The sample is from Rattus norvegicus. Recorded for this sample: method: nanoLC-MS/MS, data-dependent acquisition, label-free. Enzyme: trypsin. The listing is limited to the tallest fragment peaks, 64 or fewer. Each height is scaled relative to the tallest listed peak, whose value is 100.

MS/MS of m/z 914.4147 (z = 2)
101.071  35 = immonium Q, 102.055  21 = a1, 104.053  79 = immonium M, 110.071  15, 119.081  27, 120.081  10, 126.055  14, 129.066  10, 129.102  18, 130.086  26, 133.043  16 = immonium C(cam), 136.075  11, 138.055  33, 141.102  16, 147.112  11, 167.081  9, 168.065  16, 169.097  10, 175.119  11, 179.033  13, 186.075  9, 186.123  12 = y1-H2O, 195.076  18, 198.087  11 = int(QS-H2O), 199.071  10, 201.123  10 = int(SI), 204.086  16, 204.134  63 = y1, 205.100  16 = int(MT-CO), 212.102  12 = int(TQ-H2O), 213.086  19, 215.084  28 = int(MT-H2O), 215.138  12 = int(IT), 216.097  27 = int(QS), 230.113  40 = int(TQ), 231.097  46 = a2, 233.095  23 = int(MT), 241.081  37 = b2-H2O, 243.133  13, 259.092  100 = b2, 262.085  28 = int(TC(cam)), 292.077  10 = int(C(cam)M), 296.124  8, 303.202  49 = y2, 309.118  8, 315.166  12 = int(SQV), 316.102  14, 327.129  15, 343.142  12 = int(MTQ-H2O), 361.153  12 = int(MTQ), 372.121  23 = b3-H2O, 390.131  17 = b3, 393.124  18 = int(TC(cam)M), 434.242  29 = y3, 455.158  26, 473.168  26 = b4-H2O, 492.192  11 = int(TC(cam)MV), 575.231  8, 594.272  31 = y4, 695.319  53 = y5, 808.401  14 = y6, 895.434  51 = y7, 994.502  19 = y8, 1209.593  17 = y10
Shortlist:
* EEMTQSQVSITC(cam)MVK(cam): 0.30
* EEMTQSQVSITC(cam)M(cam)VK: 0.30